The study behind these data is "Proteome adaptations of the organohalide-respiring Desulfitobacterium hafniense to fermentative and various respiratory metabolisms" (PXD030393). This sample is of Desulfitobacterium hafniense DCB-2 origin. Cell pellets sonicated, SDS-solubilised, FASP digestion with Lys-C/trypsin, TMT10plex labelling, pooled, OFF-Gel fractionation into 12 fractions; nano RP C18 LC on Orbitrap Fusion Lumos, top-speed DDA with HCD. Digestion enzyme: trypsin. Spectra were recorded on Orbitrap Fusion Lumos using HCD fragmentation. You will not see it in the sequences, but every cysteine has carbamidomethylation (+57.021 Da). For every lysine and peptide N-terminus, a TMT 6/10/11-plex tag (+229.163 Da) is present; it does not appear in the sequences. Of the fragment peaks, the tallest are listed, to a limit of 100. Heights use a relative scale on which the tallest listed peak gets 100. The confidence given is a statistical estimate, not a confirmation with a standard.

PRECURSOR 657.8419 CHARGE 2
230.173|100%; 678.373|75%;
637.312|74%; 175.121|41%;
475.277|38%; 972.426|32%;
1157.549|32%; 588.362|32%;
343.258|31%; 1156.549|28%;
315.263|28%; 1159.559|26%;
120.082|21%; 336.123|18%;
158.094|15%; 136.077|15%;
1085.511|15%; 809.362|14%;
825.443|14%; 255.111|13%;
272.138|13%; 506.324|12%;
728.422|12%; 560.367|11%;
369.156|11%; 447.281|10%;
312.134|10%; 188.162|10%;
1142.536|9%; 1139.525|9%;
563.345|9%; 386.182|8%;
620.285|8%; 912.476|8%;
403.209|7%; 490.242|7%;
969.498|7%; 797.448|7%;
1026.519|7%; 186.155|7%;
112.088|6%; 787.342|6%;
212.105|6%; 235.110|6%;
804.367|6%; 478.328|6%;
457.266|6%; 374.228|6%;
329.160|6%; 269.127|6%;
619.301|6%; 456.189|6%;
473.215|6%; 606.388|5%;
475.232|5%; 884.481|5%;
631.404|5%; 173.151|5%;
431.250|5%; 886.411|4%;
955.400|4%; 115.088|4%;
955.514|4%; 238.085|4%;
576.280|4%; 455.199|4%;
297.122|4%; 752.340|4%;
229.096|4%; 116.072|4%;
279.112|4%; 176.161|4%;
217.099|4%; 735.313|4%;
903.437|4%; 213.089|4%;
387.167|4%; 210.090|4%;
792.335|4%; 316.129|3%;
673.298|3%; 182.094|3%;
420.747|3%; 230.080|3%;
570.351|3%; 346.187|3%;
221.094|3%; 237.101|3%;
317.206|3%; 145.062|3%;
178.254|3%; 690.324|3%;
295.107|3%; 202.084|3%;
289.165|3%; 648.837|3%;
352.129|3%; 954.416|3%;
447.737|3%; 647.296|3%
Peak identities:
y1 +R: 175.12
y2 +N: 289.17
y3 +G: 346.19
y4 +G: 403.21
y5 +S: 490.24
y6 +F: 637.31
y7 +D: 752.34
y8 +G: 809.36
y9 +Y: 972.43
b1 +L: 343.26
b2 +Y: 506.32
b3 +G: 563.35
b4 +D: 678.37
b5 +F: 825.44
b6 +S: 912.48
b7 +G: 969.50
b8 +G: 1026.52
y1-NH3: 158.09
y2-NH3: 272.14
y3-NH3: 329.16
y4-NH3: 386.18
y5-NH3: 473.22
y6-H2O: 619.30
y6-NH3: 620.29
y7-NH3: 735.31
y8-NH3: 792.34
y9-H2O: 954.42
y9-NH3: 955.40
a1: 315.26
a2: 478.33
a5: 797.45
a6: 884.48
parent-H2O^2+: 648.84
int(SG): 145.06
int(SGG): 202.08
int(FS-H2O): 217.10
int(YG): 221.09
int(GGN): 229.10
int(FS): 235.11
int(SGGN): 316.13
int(YGD): 336.12
imm(R-NH3): 112.09
imm(F): 120.08
imm(Y): 136.08
cleaved tag: 230.17
Sequence: LYGDFSGGNR
Match probability: 0.99
PTMs: only the fixed ones
Elemental formula: C55[13C]4H88N15[15N]O18
Calculated mass: 1313.6567 Da
Precursor mass error: +9.5 ppm
Share of listed intensity explained: 60%
Backbone bonds with an ion: 9 of 9
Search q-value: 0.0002
Neutral mass: 1313.669 Da
Stretches of unproven order: none